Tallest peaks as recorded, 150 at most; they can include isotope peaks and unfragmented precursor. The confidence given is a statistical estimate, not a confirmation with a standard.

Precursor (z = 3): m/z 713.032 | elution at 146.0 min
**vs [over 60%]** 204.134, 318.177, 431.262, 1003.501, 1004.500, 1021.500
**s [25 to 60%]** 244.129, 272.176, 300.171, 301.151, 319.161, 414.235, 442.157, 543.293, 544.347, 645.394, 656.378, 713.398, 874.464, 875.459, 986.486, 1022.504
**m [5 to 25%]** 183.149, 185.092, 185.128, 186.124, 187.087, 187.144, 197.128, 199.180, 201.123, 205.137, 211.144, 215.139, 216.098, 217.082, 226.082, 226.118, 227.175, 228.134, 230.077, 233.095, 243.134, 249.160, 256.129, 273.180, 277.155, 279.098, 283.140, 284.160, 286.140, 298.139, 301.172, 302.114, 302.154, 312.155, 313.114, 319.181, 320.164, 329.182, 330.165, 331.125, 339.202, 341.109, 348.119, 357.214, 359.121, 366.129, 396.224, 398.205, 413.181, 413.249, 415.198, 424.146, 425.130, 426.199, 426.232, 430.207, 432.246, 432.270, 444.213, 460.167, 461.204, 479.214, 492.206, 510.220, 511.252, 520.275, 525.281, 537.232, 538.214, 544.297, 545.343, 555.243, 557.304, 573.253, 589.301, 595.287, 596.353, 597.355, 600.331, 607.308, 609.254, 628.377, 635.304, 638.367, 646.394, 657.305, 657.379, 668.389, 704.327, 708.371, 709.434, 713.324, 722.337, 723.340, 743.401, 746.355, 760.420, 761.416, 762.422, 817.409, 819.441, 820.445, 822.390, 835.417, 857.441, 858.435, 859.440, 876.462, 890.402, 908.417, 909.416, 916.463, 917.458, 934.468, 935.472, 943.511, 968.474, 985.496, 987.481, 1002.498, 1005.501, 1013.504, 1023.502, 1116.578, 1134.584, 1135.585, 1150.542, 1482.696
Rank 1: IWDKIYDSIENDTIINGK
Match probability: 99%
Next best: none found
Modifications: none; Chemical formula: C96H149N23O32; Theoretical neutral mass: 2136.0739 Da; Matched intensity: 65%; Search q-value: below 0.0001; Organism: Chlorobaculum tepidum; Neutral mass: 2136.074 Da; Order taken from the database: I1-W2, G17-K18
Ions assigned:
* 186.124 = y2-H2O
* 187.144 = internal TI-CO
* 197.128 = internal TI-H2O
* 199.180 = internal II-CO
* 201.123 = internal SI
* 204.134 = y2
* 205.137 = y2 iso1
* 215.139 = internal TI
* 217.082 = internal DT
* 227.175 = internal II
* 228.134 = internal IN
* 230.077 = internal ND
* 243.134 = internal IE
* 244.129 = internal DK
* 249.160 = internal IY-CO
* 272.176 = a2
* 273.180 = a2 iso1
* 277.155 = internal IY
* 279.098 = internal YD
* 300.171 = b2
* 301.151 = y3-NH3
* 301.172 = b2 iso1
* 302.114 = internal WD
* 302.154 = y3-NH3 iso1
* 312.155 = internal SIE-H2O
* 313.114 = internal NDT-H2O
* 318.177 = y3
* 319.181 = y3 iso1
* 330.165 = internal SIE
* 331.125 = internal NDT
* 341.109 = internal END-H2O
* 348.119 = internal YDS-H2O
* 357.214 = internal DKI
* 359.121 = internal END
* 366.129 = internal YDS
* 413.249 = y4-H2O
* 414.235 = y4-NH3
* 415.198 = b3
* 430.207 = internal WDK
* 431.262 = y4
* 444.213 = internal SIEN
* 460.167 = internal ENDT
* 479.214 = internal IYDS
* 511.252 = b8(2+)
* 520.275 = internal DKIY
* 525.281 = b4-H2O
* 543.293 = b4
* 544.297 = b4 iso1
* 544.347 = y5
* 638.367 = b5-H2O
* 645.394 = y6
* 646.394 = y6 iso1
* 656.378 = b5
* 657.379 = b5 iso1
* 743.401 = y7-NH3
* 760.420 = y7
* 761.416 = y7 iso1
* 762.422 = y7 iso2
* 819.441 = b6
* 820.445 = b6 iso1
* 857.441 = y8-NH3
* 874.464 = y8
* 916.463 = b7-H2O
* 934.468 = b7
* 935.472 = b7 iso1
* 985.496 = y9-H2O
* 986.486 = y9-NH3
* 987.481 = y9-NH3 iso1
* 1003.501 = y9
* 1004.500 = y9 iso1
* 1005.501 = y9 iso2
* 1021.500 = b8
* 1022.504 = b8 iso1
* 1023.502 = b8 iso2
* 1134.584 = b9
* 1135.585 = b9 iso1

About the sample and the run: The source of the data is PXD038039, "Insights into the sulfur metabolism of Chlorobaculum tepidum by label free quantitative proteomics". The sample was sourced from Chlorobaculum tepidum TLS. Sample details: material: whole cell lysate; time: 20 hours post incubation. Proteins were digested with trypsin. Fragmentation by HCD.